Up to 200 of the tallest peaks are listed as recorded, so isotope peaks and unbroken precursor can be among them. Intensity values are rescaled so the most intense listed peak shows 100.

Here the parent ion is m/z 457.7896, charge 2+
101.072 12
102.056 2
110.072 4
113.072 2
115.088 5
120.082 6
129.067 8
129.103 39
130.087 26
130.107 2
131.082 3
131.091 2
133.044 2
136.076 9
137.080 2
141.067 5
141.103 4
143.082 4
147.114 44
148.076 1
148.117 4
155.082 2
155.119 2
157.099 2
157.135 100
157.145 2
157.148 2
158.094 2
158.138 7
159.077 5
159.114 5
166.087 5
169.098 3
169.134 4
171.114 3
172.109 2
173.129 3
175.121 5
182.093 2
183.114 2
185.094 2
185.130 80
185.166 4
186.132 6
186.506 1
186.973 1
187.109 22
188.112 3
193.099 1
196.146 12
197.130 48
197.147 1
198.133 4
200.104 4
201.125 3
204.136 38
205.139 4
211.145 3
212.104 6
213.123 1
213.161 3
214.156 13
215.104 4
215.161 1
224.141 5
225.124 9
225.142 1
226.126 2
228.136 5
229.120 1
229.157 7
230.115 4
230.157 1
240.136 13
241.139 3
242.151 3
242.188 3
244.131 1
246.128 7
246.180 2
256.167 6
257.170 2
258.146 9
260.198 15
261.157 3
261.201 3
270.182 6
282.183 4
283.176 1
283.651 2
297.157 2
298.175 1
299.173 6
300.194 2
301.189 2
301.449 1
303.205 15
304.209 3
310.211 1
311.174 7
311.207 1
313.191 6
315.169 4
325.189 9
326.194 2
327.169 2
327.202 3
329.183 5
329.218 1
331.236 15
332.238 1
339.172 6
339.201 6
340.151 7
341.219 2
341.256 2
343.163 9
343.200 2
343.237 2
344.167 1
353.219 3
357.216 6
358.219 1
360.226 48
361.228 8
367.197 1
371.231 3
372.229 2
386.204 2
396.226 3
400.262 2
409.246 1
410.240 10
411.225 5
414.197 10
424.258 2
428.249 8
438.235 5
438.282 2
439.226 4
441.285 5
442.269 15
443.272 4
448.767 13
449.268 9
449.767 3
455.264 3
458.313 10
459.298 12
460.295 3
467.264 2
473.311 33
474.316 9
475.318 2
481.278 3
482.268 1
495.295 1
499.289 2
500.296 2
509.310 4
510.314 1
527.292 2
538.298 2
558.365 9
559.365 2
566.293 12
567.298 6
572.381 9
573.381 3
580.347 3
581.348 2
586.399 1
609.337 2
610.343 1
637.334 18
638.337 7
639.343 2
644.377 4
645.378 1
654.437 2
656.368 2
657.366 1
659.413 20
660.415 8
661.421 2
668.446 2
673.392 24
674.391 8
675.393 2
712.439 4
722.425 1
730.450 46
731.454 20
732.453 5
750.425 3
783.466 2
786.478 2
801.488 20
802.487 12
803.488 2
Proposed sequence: LAASVIGVGK (secure)
Error: +5.4 ppm
Matched intensity: 56%
Cleavages seen: 9 of 9
Stretches of unproven order: none
Fragment assignments:
| m/z | ion |
|---|---|
| 147.114 | y1 |
| 204.136 | y2 |
| 303.205 | y3 |
| 360.226 | y4 |
| 473.311 | y5 |
| 572.381 | y6 |
| 659.413 | y7 |
| 730.450 | y8 |
| 801.488 | y9 |
| 185.130 | b2 |
| 256.167 | b3 |
| 343.200 | b4 |
| 442.269 | b5 |
| 129.103 | y1-H2O |
| 130.087 | y1-NH3 |
| 187.109 | y2-NH3 |
| 712.439 | y8-H2O |
| 357.216 | y8-NH3^2+ |
| 325.189 | b4-H2O |
| 424.258 | b5-H2O |
| 157.135 | a2 |
| 115.088 | internal-AA-CO |
| 131.082 | internal-AS-CO |
| 141.067 | internal-AS-H2O |
| 143.082 | internal-AA |
| 157.099 | internal-GV |
| 159.077 | internal-AS |
| 171.114 | internal-IG |
| 185.166 | internal-VI-CO |
| 212.104 | internal-AAS-H2O |
| 213.161 | internal-VI |
| 230.115 | internal-AAS |
| 240.136 | internal-ASV-H2O |
| 258.146 | internal-ASV |
| 270.182 | internal-VIG |
| 282.183 | internal-SVI-H2O |
| 300.194 | internal-SVI |
| 327.202 | internal-IGVG |
| 329.183 | internal-AASV |
| 371.231 | internal-ASVI |
| 130.107 | y1-H2O isotope |
| 131.091 | y1-NH3 isotope |
| 148.117 | y1 isotope |
| 186.132 | b2 isotope |
| 188.112 | y2-NH3 isotope |
| 205.139 | y2 isotope |
| 241.139 | internal-ASV-H2O isotope |
| 257.170 | b3 isotope |
| 304.209 | y3 isotope |
| 326.194 | b4-H2O isotope |
| 361.228 | y4 isotope |
| 443.272 | b5 isotope |
| 474.316 | y5 isotope |
| 475.318 | y5 2nd isotope |
| 573.381 | y6 isotope |
| 660.415 | y7 isotope |
| 661.421 | y7 2nd isotope |
| 731.454 | y8 isotope |
| 732.453 | y8 2nd isotope |
| 802.487 | y9 isotope |
| 803.488 | y9 2nd isotope |

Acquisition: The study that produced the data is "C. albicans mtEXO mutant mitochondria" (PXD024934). This sample is of Candida albicans origin. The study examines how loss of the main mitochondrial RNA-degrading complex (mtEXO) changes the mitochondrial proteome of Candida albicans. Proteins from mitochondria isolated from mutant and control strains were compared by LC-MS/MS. The sample was digested using trypsin. These are HCD spectra acquired on LTQ Orbitrap Elite.